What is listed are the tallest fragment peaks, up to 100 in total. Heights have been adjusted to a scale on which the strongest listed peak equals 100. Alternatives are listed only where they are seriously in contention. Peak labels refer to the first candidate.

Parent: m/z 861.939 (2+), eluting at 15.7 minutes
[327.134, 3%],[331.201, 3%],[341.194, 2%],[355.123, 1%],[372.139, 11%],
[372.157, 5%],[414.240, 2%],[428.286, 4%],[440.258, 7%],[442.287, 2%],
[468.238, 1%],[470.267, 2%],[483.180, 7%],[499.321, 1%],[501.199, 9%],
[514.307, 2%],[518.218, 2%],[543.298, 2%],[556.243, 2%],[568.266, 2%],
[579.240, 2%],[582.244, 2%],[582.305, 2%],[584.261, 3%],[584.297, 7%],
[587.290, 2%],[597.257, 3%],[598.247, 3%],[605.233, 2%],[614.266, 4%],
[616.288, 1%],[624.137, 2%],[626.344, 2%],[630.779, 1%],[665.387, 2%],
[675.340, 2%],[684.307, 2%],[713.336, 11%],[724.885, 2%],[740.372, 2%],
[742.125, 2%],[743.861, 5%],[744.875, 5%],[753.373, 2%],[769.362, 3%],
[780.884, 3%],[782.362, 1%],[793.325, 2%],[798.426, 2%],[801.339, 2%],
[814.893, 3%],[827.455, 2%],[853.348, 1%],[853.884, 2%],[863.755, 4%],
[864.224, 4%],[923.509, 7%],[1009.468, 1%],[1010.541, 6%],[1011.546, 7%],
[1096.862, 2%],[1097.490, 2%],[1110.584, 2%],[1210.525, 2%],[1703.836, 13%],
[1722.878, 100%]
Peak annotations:
341.194 → y3
355.123 → b3-H2O
440.258 → y4
483.180 → b4-H2O
501.199 → b4
597.257 → b5-NH3
713.336 → b6
782.362 → b7-H2O
923.509 → y8
1010.541 → y9
1011.546 → y9 isotope
1722.878 → precursor
Sequence: ENEQIVSPC(cam)LIVHGK
P(correct): 90%
Elemental formula: C74H123N21O24S
Theoretical neutral mass: 1721.8771 Da
Intensity explained: 52%
Bonds covered: 5 of 14
Protein: Putative zinc metalloproteinase YIL108W (YIL108W, P40483)
Species: Saccharomyces cerevisiae
Precursor neutral mass: 1721.863 Da
Order not fixed by the main ion series: E1-Q4, I5-V6, P8-I11, H13-K15

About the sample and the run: Biological source: Saccharomyces cerevisiae. Sample conditions: strain: BY4741; material: isolated vacuoles; genotype: vps35 deletion; time: stationary phase. The digestion used trypsin. Run on timsTOF Pro.